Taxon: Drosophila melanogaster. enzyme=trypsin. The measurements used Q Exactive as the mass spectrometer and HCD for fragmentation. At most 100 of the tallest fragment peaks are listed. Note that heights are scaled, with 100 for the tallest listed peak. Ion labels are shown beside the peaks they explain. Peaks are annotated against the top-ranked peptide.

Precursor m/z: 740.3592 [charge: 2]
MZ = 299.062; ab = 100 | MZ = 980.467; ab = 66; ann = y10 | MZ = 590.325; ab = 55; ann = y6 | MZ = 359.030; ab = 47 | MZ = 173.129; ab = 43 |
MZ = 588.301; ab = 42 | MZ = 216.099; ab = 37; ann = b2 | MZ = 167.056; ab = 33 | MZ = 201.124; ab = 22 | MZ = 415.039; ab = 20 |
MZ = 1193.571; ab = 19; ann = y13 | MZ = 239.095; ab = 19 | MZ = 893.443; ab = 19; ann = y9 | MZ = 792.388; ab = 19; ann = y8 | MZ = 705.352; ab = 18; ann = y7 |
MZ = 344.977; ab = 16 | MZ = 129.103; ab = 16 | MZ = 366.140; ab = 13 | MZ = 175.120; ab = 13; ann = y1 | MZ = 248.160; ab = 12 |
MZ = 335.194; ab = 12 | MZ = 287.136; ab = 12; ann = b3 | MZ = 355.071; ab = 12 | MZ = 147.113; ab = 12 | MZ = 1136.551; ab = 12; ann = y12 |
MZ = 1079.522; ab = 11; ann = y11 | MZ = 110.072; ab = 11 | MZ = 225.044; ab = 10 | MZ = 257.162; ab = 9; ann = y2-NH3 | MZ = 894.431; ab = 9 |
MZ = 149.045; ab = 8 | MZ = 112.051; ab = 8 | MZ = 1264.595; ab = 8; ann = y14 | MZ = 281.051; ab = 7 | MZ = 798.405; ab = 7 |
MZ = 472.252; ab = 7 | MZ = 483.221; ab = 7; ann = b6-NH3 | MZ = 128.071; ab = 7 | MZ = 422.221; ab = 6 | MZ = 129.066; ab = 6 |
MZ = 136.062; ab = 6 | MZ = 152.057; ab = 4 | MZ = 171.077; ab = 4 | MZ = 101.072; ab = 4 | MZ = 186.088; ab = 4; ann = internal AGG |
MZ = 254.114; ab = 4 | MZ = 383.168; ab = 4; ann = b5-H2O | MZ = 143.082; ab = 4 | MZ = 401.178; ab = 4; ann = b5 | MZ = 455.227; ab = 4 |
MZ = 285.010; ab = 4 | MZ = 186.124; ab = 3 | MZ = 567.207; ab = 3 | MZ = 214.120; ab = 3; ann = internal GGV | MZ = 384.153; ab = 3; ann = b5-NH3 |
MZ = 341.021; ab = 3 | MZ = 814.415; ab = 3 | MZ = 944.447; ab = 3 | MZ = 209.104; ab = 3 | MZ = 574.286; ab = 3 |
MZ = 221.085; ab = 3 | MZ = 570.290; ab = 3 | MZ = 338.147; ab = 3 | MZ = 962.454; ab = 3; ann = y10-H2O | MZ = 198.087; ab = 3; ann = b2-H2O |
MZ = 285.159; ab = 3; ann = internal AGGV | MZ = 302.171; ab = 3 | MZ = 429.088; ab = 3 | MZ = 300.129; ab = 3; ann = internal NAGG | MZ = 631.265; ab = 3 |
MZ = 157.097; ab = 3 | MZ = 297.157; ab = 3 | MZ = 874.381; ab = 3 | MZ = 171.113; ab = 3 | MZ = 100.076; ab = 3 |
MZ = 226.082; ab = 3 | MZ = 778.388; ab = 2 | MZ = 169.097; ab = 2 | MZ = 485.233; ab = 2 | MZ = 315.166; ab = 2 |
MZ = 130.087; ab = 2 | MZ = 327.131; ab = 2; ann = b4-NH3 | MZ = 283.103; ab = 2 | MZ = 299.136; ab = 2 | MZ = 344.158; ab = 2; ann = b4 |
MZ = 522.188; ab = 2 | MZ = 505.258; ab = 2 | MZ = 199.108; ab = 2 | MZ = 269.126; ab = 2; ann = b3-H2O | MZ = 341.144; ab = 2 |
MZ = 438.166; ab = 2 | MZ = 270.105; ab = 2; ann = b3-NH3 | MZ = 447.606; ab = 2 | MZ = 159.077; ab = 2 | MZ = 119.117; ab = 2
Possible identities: {"TNAGGVSTSN[+0.9840]SASAVR": 0.90}
PTMs: deamidation on N10 | Elemental formula: C57H98N20O26 | Mass error: +5.2 ppm | Share of listed intensity explained: 35% | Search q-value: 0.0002 | Protein match: Histone-lysine N-methyltransferase eggless (egg, Q32KD2) | Residues: 753-768 | Species: Drosophila melanogaster | Residues the ladder does not order: T1-N2, S11-V15